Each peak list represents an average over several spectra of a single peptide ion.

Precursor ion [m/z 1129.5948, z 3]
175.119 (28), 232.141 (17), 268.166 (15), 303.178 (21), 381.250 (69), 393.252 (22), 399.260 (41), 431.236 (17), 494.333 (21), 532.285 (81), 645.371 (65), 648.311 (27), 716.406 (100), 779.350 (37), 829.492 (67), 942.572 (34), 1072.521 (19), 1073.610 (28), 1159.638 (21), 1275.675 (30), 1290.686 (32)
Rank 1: ALITLPEN[Deamidated]AHVMPPVVIEDASDMLLAITQAGR, 90%
Chemical formula: C149H248N38O47S2
Monoisotopic mass: 3385.7625 Da
Matched intensity: 81%
From protein: DNA topoisomerase 4 subunit A (parC, P0AFI2)
Residues: 620-651
Species: Escherichia coli
Order taken from the database: A1-T4, L5-A20, S21-D22
Assigned peaks:
* 175.119 = y1
* 232.141 = y2
* 303.178 = y3
* 381.250 = b4-H2O
* 393.252 = internal PPVV
* 399.260 = b4
* 431.236 = y4
* 494.333 = b5-H2O
* 532.285 = y5
* 645.371 = y6
* 716.406 = y7
* 829.492 = y8
* 942.572 = y9
* 1073.610 = y10
* 1275.675 = y12

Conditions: The sample originates from Escherichia coli. Fragmented by HCD.